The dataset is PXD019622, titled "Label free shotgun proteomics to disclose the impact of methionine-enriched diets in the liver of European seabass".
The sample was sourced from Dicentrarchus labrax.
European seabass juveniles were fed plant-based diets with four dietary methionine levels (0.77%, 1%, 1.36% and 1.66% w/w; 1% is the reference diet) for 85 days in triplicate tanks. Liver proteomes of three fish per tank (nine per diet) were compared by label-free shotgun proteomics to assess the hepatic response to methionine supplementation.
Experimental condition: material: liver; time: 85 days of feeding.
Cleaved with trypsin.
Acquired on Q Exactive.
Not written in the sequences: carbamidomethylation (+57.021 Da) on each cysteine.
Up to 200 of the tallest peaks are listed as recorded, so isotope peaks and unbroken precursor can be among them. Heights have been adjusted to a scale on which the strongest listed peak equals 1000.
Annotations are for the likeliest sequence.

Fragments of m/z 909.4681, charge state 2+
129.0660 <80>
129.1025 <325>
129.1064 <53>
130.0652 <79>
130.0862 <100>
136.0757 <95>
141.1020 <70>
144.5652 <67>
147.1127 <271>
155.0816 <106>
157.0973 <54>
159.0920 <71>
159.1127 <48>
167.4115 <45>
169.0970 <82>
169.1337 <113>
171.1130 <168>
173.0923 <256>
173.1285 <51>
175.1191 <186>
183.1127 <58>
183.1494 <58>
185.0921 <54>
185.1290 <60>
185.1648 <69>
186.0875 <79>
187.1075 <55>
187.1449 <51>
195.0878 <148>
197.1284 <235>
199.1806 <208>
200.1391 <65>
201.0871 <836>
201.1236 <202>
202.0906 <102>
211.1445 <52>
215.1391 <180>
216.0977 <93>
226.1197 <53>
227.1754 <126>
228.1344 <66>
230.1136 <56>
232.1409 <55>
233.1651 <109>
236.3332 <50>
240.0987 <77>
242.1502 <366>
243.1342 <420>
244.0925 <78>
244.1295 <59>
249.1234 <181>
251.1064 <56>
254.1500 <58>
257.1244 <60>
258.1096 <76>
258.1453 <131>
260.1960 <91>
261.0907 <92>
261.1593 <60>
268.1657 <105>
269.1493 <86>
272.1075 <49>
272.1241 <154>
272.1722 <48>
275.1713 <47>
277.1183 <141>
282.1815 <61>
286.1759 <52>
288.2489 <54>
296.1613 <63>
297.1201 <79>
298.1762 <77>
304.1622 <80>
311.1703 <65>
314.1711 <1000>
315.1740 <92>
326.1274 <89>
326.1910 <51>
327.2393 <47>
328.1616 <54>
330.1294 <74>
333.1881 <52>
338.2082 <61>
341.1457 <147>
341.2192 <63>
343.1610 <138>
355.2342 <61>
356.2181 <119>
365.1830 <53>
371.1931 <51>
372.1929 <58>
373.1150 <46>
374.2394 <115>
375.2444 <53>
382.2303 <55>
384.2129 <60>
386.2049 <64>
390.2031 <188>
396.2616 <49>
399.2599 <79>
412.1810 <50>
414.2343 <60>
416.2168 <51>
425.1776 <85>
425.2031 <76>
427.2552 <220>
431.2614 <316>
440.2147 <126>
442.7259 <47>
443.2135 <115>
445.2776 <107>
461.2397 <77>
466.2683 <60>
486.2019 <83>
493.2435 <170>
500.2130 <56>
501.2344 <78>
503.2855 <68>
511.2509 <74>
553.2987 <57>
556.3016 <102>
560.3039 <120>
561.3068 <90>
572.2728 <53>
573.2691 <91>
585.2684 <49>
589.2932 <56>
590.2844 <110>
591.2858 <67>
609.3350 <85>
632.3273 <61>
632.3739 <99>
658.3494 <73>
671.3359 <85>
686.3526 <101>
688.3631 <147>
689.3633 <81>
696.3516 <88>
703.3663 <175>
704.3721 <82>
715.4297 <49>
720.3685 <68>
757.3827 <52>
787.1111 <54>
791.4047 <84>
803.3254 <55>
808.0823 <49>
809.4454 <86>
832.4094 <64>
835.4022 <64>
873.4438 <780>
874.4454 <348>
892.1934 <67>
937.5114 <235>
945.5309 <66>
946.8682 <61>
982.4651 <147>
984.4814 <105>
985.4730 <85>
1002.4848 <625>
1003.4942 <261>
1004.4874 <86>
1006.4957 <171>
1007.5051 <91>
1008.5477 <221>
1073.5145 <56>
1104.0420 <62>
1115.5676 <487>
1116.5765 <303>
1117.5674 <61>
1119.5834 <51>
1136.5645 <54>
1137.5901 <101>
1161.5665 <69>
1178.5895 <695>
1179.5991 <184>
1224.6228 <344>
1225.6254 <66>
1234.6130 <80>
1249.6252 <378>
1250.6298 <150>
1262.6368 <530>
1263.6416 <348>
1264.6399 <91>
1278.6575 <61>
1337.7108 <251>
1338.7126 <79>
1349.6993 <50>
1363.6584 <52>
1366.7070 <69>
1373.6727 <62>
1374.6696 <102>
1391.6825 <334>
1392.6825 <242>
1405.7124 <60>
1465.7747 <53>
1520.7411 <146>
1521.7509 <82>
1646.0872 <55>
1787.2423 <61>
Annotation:
  147.1127 y1 +K
  260.1960 y2 +I
  374.2394 y3 +N
  431.2614 y4 +G
  560.3039 y5 +E
  688.3631 y6 +Q
  873.4438 y8 +GQ
  1002.4848 y9 +E
  1115.5676 y10 +L
  1262.6368 y11 +F
  1391.6825 y12 +E
  201.0871 b2 +AE
  314.1711 b3 +L
  427.2552 b4 +L
  556.3016 b5 +E
  703.3663 b6 +F
  129.1025 y1-H2O
  130.0862 y1-NH3
  414.2343 y4-NH3
  671.3359 y6-NH3
  984.4814 y9-H2O
  1373.6727 y12-H2O
  296.1613 b3-H2O
  173.0923 a2
  286.1759 a3
  399.2599 a4
  338.2082 ELL-H2O internal
  356.2181 ELL internal
  372.1929 LEF-H2O internal
  390.2031 LEF internal
  503.2855 LLEF internal
  202.0906 b2 iso1
  315.1740 b3 iso1
  375.2444 y3 iso1
  561.3068 y5 iso1
  689.3633 y6 iso1
  704.3721 b6 iso1
  874.4454 y8 iso1
  1003.4942 y9 iso1
  1116.5765 y10 iso1
  1263.6416 y11 iso1
  1264.6399 y11 iso2
  1374.6696 y12-H2O iso1
  1392.6825 y12 iso1
Putative peptide: AELLEFLEGQQEGNIK 99%
Modified residues: none
Molecular formula: C80H128N20O28
Monoisotopic mass: 1816.9207 Da
Precursor mass error: +0.5 ppm
Matched intensity: 40%
Bond coverage: 13 of 15
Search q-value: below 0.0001
Order not shown by the fragments: A1-E2, G9-Q10